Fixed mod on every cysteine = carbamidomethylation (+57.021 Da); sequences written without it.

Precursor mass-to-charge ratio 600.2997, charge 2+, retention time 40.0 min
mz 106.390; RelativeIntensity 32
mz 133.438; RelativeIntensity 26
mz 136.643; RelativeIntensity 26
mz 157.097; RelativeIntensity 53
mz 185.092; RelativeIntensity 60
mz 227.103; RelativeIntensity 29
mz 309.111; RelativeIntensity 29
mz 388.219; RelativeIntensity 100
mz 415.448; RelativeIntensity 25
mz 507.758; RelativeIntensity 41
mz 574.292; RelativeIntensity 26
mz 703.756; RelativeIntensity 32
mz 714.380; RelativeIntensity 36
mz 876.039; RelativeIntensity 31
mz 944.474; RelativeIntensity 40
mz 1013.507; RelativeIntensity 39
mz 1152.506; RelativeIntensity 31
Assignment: SPATESPAAPGSK, 0.90
Molecular formula: C50H82N14O20
Theoretical neutral mass: 1198.5830 Da
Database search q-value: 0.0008
Marked peaks:
mz 106.390; RelativeIntensity 32; annotation unknown
mz 133.438; RelativeIntensity 26; annotation unknown
mz 136.643; RelativeIntensity 26; annotation unknown
mz 157.097; RelativeIntensity 53; annotation a2
mz 185.092; RelativeIntensity 60; annotation b2
mz 227.103; RelativeIntensity 29; annotation unknown
mz 309.111; RelativeIntensity 29; annotation unknown
mz 388.219; RelativeIntensity 100; annotation y4
mz 415.448; RelativeIntensity 25; annotation unknown
mz 507.758; RelativeIntensity 41; annotation unknown
mz 574.292; RelativeIntensity 26; annotation unknown
mz 703.756; RelativeIntensity 32; annotation unknown
mz 714.380; RelativeIntensity 36; annotation y8
mz 876.039; RelativeIntensity 31; annotation unknown
mz 944.474; RelativeIntensity 40; annotation y10
mz 1013.507; RelativeIntensity 39; annotation unknown
mz 1152.506; RelativeIntensity 31; annotation unknown

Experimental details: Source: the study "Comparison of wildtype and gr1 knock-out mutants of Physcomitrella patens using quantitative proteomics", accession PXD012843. The sample derives from Physcomitrium patens. Experimental condition: material: protonema; treatment: low light; mixed genotypes: wild type background (plastid roGFP2 sensor line) and gr1 knockout. Protein cleavage by trypsin. Instrument used: Q Exactive. Fragmentation used: HCD.